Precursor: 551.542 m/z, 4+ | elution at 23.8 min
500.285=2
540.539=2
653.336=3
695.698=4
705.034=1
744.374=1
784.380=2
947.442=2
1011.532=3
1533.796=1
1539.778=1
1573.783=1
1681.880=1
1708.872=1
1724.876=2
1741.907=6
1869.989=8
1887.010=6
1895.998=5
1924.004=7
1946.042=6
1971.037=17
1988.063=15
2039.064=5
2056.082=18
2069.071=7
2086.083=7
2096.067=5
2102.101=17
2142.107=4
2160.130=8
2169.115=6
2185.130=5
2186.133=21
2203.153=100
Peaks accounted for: 653.336 is y5+; 784.380 is y6+ +M; 947.442 is y7+ +Y; 1573.783 is y12+; 1887.010 is y15+ +KGK; 1988.063 is y16+ +T; 2102.101 is y17+ +N; 500.285 is b9++; 1741.907 is y14-NH3+; 1869.989 is y15-NH3+; 1971.037 is y16-NH3+; 1533.796 is b13-NH3+; 1924.004 is b16-NH3+; 2203.153 is prec+
Candidates:
#1 TNTKGKRRGTRYMFSRPF (good)
Elemental formula: C96H155N33O25S
Theoretical neutral mass: 2202.1593 Da
Explained intensity: 62%
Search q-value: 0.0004
Species: Homo sapiens
Neutral mass: 2202.139 Da
Stretches of unproven order: K4-K6, R7-G9, T10-R11, F14-F18

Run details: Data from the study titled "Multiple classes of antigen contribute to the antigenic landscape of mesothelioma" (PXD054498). Sample: Homo sapiens. Sample conditions: material: pleural effusion cells; clinical group: epithelioid malignant pleural mesothelioma; extract: HLA class I peptides (W6/32 immunoprecipitation). Protease: none. Data were collected on Bruker Daltonics timsTOF series.